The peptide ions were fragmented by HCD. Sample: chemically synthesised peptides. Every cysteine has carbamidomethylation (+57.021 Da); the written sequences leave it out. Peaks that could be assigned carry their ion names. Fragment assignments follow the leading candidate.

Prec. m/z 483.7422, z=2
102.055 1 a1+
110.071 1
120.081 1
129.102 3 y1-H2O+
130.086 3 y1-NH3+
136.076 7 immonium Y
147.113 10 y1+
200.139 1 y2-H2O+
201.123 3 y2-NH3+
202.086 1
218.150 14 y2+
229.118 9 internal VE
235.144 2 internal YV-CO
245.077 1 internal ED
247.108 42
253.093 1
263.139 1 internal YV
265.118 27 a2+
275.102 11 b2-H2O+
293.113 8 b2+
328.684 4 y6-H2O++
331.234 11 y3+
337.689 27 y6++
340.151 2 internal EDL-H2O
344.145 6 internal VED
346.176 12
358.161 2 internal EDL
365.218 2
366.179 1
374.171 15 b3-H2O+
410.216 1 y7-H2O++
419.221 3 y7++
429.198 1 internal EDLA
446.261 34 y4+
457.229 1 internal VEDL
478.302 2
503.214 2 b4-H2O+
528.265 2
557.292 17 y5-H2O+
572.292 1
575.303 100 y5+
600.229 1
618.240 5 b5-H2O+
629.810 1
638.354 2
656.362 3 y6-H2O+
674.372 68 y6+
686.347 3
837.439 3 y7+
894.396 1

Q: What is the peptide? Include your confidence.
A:
  EYVEDLAK, probability 99%

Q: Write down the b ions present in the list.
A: b2.

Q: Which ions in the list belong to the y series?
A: y1, y2, y3, y4, y5, y6 and y7.